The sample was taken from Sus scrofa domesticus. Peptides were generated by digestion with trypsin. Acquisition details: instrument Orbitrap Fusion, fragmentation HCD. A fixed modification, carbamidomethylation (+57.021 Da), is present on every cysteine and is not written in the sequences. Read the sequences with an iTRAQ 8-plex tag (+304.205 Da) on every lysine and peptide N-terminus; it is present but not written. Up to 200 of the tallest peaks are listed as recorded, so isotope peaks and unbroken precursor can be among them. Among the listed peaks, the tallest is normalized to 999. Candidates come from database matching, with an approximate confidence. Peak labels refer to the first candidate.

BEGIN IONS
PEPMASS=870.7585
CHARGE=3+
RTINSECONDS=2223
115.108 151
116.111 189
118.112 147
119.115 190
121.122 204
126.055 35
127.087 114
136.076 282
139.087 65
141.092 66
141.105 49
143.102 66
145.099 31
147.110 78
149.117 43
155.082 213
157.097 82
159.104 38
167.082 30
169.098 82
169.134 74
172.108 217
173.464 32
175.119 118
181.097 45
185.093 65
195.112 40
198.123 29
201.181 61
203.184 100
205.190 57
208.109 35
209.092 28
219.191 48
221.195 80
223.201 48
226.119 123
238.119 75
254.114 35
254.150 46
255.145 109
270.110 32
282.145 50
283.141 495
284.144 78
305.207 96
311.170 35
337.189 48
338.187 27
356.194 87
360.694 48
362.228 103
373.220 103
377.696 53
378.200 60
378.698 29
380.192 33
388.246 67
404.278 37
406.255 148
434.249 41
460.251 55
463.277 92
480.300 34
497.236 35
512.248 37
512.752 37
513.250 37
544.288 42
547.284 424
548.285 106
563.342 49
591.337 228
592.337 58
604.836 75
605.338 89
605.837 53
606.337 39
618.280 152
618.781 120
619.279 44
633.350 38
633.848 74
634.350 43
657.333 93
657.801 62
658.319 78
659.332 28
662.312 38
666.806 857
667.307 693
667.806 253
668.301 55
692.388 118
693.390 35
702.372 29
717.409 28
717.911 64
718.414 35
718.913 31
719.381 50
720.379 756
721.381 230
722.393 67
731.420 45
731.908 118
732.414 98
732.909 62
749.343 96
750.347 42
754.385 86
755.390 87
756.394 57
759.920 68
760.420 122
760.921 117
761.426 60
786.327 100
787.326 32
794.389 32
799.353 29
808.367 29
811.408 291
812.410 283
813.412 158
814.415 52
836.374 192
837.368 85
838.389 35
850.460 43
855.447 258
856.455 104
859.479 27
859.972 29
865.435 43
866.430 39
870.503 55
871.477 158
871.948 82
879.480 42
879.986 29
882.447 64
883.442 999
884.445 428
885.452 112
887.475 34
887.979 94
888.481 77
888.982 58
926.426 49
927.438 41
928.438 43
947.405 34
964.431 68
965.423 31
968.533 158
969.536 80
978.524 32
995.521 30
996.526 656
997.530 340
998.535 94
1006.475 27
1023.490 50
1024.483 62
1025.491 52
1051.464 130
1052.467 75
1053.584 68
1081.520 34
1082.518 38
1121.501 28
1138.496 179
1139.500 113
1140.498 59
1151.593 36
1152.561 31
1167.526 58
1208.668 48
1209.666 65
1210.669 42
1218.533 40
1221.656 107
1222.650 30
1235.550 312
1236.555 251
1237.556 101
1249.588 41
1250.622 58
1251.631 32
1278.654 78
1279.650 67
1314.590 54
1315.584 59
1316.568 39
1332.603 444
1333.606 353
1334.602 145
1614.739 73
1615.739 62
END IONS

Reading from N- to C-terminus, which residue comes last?
Arginine, written R.

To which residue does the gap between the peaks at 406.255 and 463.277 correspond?
Gap: 57.022 | Match: glycine (G) | Residue mass: 57.021

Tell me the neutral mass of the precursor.
2609.254 Da, i.e. (m/z − 1.00728) × 3.

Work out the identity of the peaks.
* 115.108 = reporter
* 116.111 = reporter
* 118.112 = reporter
* 119.115 = reporter
* 121.122 = reporter
* 127.087 = int. PG-CO
* 136.076 = imm. Y
* 155.082 = int. PG
* 157.097 = int. PS-CO
* 167.082 = int. PS-H2O
* 175.119 = y1
* 185.093 = int. PS
* 195.112 = int. PP
* 198.123 = int. QP-CO
* 226.119 = int. QP
* 282.145 = int. PPS
* 283.141 = int. PGQ
* 284.144 = int. PGQ iso1
* 356.194 = y3-NH3
* 373.220 = y3
* 380.192 = int. PGQP
* 406.255 = b1
* 460.251 = y4
* 463.277 = b2
* 497.236 = int. PPSSQ
* 547.284 = y5
* 548.285 = y5 iso1
* 563.342 = a3
* 591.337 = b3
* 592.337 = b3 iso1
* 618.280 = y12^2+
* 618.781 = y12^2+ iso1
* 619.279 = y12^2+ iso2
* 657.801 = y13-H2O^2+
* 662.312 = y6
* 666.806 = y13^2+
* 667.307 = y13^2+ iso1
* 667.806 = y13^2+ iso2
* 692.388 = a4
* 693.390 = a4 iso1
* 702.372 = b4-H2O
* 720.379 = b4
* 721.381 = b4 iso1
* 749.343 = y7
* 750.347 = y7 iso1
* 799.353 = y16-NH3^2+
* 836.374 = y8
* 855.447 = a5
* 856.455 = a5 iso1
* 865.435 = b5-H2O
* 883.442 = b5
* 884.445 = b5 iso1
* 885.452 = b5 iso2
* 947.405 = y9-NH3
* 964.431 = y9
* 968.533 = a6
* 969.536 = a6 iso1
* 978.524 = b6-H2O
* 996.526 = b6
* 997.530 = b6 iso1
* 998.535 = b6 iso2
* 1051.464 = y10
* 1052.467 = y10 iso1
* 1138.496 = y11
* 1139.500 = y11 iso1
* 1140.498 = y11 iso2
* 1218.533 = y12-NH3
* 1235.550 = y12
* 1236.555 = y12 iso1
* 1237.556 = y12 iso2
* 1278.654 = b9
* 1279.650 = b9 iso1
* 1314.590 = y13-H2O
* 1315.584 = y13-NH3
* 1332.603 = y13
* 1333.606 = y13 iso1
* 1334.602 = y13 iso2
* 1614.739 = y16
* 1615.739 = y16 iso1

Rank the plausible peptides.
- TGQEYIPGQPPSSQSSDSSPTR | 99%

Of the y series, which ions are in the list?
y1, y3, y4, y5, y6, y7, y8, y9, y10, y11, y12, y13 and y16.

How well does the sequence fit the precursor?
Calculated m/z: 870.7577; error: +0.9 ppm.